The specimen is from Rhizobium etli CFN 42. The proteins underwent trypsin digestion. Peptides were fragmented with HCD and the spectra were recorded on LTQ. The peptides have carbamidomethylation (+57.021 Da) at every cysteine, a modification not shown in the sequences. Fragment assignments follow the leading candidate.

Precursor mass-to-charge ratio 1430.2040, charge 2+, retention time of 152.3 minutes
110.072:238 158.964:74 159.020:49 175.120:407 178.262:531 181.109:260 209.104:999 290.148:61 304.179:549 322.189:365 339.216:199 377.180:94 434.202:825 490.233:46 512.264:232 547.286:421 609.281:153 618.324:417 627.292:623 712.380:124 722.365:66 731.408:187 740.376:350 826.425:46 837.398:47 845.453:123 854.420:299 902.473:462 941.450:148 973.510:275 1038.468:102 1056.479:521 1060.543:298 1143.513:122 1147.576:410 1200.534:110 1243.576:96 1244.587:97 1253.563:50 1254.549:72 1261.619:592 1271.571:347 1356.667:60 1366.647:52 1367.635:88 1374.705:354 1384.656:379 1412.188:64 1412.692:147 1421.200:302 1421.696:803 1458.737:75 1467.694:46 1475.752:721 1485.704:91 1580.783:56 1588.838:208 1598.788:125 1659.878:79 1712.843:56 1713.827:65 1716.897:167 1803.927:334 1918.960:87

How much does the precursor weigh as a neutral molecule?
Using (m/z − 1.00728) × 2, the mass is 2858.393 Da.

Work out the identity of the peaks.
y1 175.120, y2 290.148, y3 377.180, y4 434.202, y5 547.286, y6 618.324, y7 731.408, y8 845.453, y9 902.473, y10 973.510, y11 1060.543, y12 1147.576, y13 1261.619, y14 1374.705, y15 1475.752, y16 1588.838, y17 1659.878, y18 1716.897, y19 1803.927, y20 1918.960, b2 209.104, b3 322.189, b4 512.264, b5 627.292, b6 740.376, b7 854.420, b8 941.450, b9 1056.479, b10 1143.513, b11 1200.534, b12 1271.571, b13 1384.656, b14 1485.704, b15 1598.788, b16 1712.843, y13-NH3 1244.587, y15-NH3 1458.737, b3-H2O 304.179, b5-H2O 609.281, b6-H2O 722.365, b7-NH3 837.398, b9-H2O 1038.468, b12-H2O 1253.563, b12-NH3 1254.549, b13-H2O 1366.647, b13-NH3 1367.635, b14-H2O 1467.694, b15-H2O 1580.783, a2 181.109, a6 712.380, a7 826.425, a12 1243.576, a13 1356.667, p-H2O^2+ 1421.200, p-NH3^2+ 1421.696, internal ALW[Trp->Kynurenin]D 490.233, Imm-H 110.072

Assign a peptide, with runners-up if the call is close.
HALW[Trp->Kynurenin]DLNSDSGAITLNSSAGNLAIGSDR
Conf.: fairly high

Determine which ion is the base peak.
m/z 209.104 is b2: the first 2 residues (HA), charge 1+.

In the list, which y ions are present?
y1, y2, y3, y4, y5, y6, y7, y8, y9, y10, y11, y12, y13, y14, y15, y16, y17, y18, y19 and y20.

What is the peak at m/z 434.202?
For m/z 434.202, the assignment is y4: the last 4 residues (GSDR), charge 1+.

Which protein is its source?
Hypothetical conserved protein (RHE_PA00136, Q2K2M2), residues 39 to 66.